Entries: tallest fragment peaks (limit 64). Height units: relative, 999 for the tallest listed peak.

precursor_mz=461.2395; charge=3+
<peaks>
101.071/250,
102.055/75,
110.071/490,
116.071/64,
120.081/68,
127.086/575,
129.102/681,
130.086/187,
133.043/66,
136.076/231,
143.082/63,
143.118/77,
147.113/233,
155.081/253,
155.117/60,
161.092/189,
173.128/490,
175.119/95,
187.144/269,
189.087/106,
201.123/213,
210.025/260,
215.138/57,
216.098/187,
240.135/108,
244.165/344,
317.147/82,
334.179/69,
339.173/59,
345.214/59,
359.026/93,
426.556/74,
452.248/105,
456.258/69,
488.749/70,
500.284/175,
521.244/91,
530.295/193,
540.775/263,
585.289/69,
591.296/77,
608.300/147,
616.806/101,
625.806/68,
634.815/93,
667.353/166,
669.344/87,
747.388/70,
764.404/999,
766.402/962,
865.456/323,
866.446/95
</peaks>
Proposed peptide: LSTSQTPHGQTPK
Posterior probability: 0.99
Modifications: none | Chemical formula: C58H96N18O21 | Error: -2.2 ppm | Share of listed intensity explained: 57% | Bond coverage: 10 of 12 | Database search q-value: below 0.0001 | Protein: carnitine O-palmitoyltransferase (whd, Q9V3K9) | Location: 681-693 | Taxon: Drosophila melanogaster | Order taken from the database: S4-Q5, G9-Q10
Assignments: immonium Q (101.071), immonium H (110.071), y1-H2O (129.102), y1-NH3 (130.086), y1 (147.113), internal ST-CO (161.092), a2 (173.128), internal ST (189.087), b2 (201.123), internal SQ (216.098), y2 (244.165), internal TSQ (317.147), y6(2+) (334.179), y3 (345.214), y9-NH3(2+) (488.749), internal PHGQT (521.244), y5 (530.295), y10(2+) (540.775), y11(2+) (591.296), y12-H2O(2+) (625.806), y12(2+) (634.815), y6 (667.353), y7 (764.404), y8 (865.456)

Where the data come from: The sample material stems from Drosophila melanogaster. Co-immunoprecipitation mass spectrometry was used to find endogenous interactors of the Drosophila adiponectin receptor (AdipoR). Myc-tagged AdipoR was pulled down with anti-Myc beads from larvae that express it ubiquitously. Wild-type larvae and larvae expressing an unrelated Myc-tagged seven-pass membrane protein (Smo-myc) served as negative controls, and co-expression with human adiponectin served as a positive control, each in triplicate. Sample details: material: whole larvae lysate; extract: anti-Myc immunoprecipitation. Protein digestion was performed with trypsin. MS instrument: Q Exactive.